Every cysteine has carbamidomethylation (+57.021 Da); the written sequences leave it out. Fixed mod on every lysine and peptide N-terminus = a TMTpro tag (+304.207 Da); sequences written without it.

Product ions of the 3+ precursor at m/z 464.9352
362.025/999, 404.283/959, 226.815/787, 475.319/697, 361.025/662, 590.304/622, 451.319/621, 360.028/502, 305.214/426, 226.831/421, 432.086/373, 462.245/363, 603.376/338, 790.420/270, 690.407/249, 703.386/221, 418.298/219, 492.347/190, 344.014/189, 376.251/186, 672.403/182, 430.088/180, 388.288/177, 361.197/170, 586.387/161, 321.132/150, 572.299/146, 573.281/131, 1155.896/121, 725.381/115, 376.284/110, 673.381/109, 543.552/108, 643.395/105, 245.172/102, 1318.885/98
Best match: VAQSLQTWR [99%]
Modified residues: only the fixed ones
Elemental formula: C56[13C]7H102N16[15N]2O17
Calculated monoisotopic mass: 1391.7846 Da
Precursor mass error: -0.6 ppm
Matched intensity: 42%
Neutral mass: 1391.784 Da
Stretches of unproven order: W8-R9
Assignments:
404.283: b1
475.319: b2
590.304: y4
305.214: cleaved tag
462.245: y3
603.376: b3
790.420: y6
690.407: b4
703.386: y5
672.403: b4-H2O
361.197: y2
573.281: y4-NH3
376.284: a1
673.381: b4-NH3

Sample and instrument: Cleaved with trypsin. Instrument: Orbitrap Fusion Lumos.